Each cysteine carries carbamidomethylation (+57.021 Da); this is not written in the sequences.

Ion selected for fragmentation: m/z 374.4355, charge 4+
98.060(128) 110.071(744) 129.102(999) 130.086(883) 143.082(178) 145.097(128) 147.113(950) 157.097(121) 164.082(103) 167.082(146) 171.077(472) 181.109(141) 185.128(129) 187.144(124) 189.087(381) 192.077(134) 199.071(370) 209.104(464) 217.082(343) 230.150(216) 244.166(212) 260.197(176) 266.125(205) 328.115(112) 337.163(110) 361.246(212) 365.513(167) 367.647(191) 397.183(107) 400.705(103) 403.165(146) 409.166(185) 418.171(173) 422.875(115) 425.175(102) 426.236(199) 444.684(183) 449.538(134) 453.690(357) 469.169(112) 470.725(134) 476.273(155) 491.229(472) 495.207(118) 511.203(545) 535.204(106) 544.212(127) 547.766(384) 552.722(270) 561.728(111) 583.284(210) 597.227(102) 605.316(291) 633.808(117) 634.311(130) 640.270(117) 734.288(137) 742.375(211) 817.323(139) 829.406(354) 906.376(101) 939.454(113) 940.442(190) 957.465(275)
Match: LN(+0.98)TAHQSHEDTIK (98%)
Modified residues: deamidation on N2; Formula: C62H99N19O24; Mass error: +1.2 ppm; Matched intensity: 46%; Observed mass: 1493.713 Da
Annotation:
98.060(128) [unknown] 110.071(744) [immonium H] 129.102(999) [y1-H2O] 130.086(883) [y1-NH3] 143.082(178) [unknown] 145.097(128) [unknown] 147.113(950) [y1] 157.097(121) [unknown] 164.082(103) [unknown] 167.082(146) [unknown] 171.077(472) [unknown] 181.109(141) [unknown] 185.128(129) [unknown] 187.144(124) [unknown] 189.087(381) [unknown] 192.077(134) [unknown] 199.071(370) [unknown] 209.104(464) [unknown] 217.082(343) [unknown] 230.150(216) [unknown] 244.166(212) [unknown] 260.197(176) [y2] 266.125(205) [unknown] 328.115(112) [unknown] 337.163(110) [int(AHQ)] 361.246(212) [y3] 365.513(167) [y9³⁺] 367.647(191) [unknown] 397.183(107) [unknown] 400.705(103) [unknown] 403.165(146) [unknown] 409.166(185) [unknown] 418.171(173) [unknown] 422.875(115) [y11³⁺] 425.175(102) [int(N(+0.98)TAH)] 426.236(199) [unknown] 444.684(183) [unknown] 449.538(134) [unknown] 453.690(357) [unknown] 469.169(112) [int(SHED)] 470.725(134) [y8-NH3²⁺] 476.273(155) [y4] 491.229(472) [unknown] 495.207(118) [unknown] 511.203(545) [unknown] 535.204(106) [unknown] 544.212(127) [unknown] 547.766(384) [y9²⁺] 552.722(270) [unknown] 561.728(111) [unknown] 583.284(210) [y10²⁺] 597.227(102) [unknown] 605.316(291) [y5] 633.808(117) [y11²⁺] 634.311(130) [y11²⁺+i] 640.270(117) [unknown] 734.288(137) [unknown] 742.375(211) [y6] 817.323(139) [unknown] 829.406(354) [y7] 906.376(101) [unknown] 939.454(113) [y8-H2O] 940.442(190) [y8-NH3] 957.465(275) [y8]

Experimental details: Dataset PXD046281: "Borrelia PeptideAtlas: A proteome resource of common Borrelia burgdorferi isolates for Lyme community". Derived from Borreliella burgdorferi. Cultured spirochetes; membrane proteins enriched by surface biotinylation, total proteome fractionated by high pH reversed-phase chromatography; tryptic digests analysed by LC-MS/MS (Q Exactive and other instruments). Sample conditions: run type: fraction series; strain: B31-5A4; extract: total proteome, high pH reversed-phase fractionation; fraction: fraction 6.